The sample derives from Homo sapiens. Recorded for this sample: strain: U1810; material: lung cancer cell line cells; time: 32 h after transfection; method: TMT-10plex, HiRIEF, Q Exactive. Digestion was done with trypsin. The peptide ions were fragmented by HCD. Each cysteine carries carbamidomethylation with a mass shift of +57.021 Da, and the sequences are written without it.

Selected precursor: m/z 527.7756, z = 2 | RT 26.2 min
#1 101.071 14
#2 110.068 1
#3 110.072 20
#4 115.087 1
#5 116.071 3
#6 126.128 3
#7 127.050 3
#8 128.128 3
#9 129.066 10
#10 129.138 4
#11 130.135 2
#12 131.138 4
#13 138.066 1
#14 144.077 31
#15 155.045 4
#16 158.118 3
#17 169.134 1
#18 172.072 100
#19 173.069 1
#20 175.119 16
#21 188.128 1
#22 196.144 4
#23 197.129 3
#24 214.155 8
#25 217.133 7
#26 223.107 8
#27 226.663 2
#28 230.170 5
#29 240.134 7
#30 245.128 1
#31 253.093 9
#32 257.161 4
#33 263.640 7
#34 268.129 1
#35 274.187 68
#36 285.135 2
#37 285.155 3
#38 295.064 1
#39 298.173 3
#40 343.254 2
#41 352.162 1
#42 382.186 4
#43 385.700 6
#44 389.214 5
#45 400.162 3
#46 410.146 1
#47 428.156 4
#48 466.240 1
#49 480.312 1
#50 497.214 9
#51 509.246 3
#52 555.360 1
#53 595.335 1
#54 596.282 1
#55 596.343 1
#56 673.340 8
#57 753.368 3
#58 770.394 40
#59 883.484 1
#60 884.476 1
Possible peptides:
1. [Carbamyl]-QIPFHDVR [0.99]
Modified residues: carbamylation on the N-terminus
Monoisotopic mass: 1053.5356 Da
Bond coverage: 7 of 7
Species: Homo sapiens
Residues the ladder does not order: none
Assigned peaks: 172.072 (b1), 274.187 (y2), 770.394 (y6), 144.077 (a1), 110.072 (imm(H)), 175.119 (y1), 101.071 (imm(Q)), 253.093 (HD internal), 497.214 (PFHD internal), 673.340 (y5), 263.640 (y4^2), 217.133 (PF-CO internal), 385.700 (y6^2), 389.214 (y3), 382.186 (PFH internal), 257.161 (a2), 509.246 (y4-NH3), 400.162 (FHD internal), 753.368 (y6-NH3), 285.155 (b2), 285.135 (FH internal), 883.484 (y7), 268.129 (b2-NH3), 596.282 (PFHDV internal), 352.162 (HDV internal), 245.128 (PF internal)